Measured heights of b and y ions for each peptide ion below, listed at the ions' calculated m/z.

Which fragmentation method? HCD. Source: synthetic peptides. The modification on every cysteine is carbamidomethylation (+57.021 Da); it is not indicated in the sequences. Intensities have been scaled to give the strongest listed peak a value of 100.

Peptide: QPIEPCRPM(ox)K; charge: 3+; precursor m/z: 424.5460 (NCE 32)
(147.113,14) (y_1) | (226.119,1) (b_2) | (294.148,2) (y_2) | (391.201,27) (y_3) | (402.696,100) (y_6++) | (467.218,7) (y_7++) | (523.760,5) (y_8++) | (547.302,9) (y_4) | (563.263,12) (b_9++) | (707.333,18) (y_5)
(804.385,30) (y_6) | (933.428,4) (y_7)

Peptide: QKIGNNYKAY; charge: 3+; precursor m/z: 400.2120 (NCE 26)
(182.081,100) (y_1) | (253.118,41) (y_2) | (257.161,4) (b_2) | (271.158,1) (b_5++) | (272.642,7) (y_4++) | (328.180,3) (b_6++) | (329.663,5) (y_5++) | (370.245,3) (b_3) | (381.213,64) (y_3) | (427.266,11) (b_4)
(471.738,4) (y_8++) | (509.277,10) (b_9++) | (535.785,12) (y_9++) | (541.309,5) (b_5) | (544.277,36) (y_4) | (658.320,11) (y_5) | (772.362,1) (y_6) | (818.416,4) (b_7) | (829.384,8) (y_7) | (942.468,3) (y_8)

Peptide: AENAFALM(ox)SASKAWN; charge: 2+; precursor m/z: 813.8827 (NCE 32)
(133.061,34) (y_1) | (201.087,58) (b_2) | (315.130,100) (b_3) | (319.140,31) (y_2) | (386.167,79) (b_4) | (390.177,5) (y_3) | (518.272,34) (y_4) | (533.235,24) (b_5) | (604.273,24) (b_6) | (605.304,41) (y_5)
(676.341,16) (y_6) | (717.357,12) (b_7) | (763.373,39) (y_7) | (778.364,12) (y_14++) | (910.409,41) (y_8) | (1023.493,29) (y_9) | (1094.530,33) (y_10) | (1241.598,15) (y_11) | (1308.625,35) (b_13)

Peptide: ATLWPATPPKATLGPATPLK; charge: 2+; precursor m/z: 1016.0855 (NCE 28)
(147.113,3) (y_1) | (286.176,6) (b_3) | (357.250,21) (y_3) | (458.297,3) (y_4) | (472.255,22) (b_4) | (569.308,4) (b_5) | (626.387,4) (y_6) | (640.345,3) (b_6) | (645.893,15) (y_13++) | (683.409,6) (y_7)
(696.417,4) (y_14++) | (741.393,11) (b_7) | (780.461,100) (y_16++) | (838.446,1) (b_8) | (873.501,21) (y_17++) | (897.540,2) (y_9) | (930.043,4) (y_18++) | (968.578,3) (y_10) | (1193.725,5) (y_12) | (1290.778,57) (y_13)
(1348.762,3) (b_13) | (1391.826,7) (y_14) | (1462.863,5) (y_15) | (1559.916,37) (y_16) | (1674.921,3) (b_17)

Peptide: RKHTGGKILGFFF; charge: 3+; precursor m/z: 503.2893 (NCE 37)
(166.086,100) (y_1) | (262.159,4) (b_4++) | (285.203,15) (b_2) | (313.155,31) (y_2) | (383.228,21) (b_7++) | (422.262,16) (b_3) | (439.770,22) (b_8++) | (496.312,13) (b_9++) | (524.822,16) (b_10++) | (598.357,21) (b_11++)
(637.353,9) (b_6) | (765.448,16) (b_7) | (878.532,6) (b_8)

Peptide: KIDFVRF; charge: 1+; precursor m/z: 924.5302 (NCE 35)
(166.086,2) (y_1) | (242.186,2) (b_2) | (322.187,10) (y_2) | (357.213,11) (b_3) | (421.256,33) (y_3) | (504.282,9) (b_4) | (568.324,100) (y_4) | (603.350,13) (b_5) | (683.351,7) (y_5) | (759.451,22) (b_6)
(796.435,2) (y_6)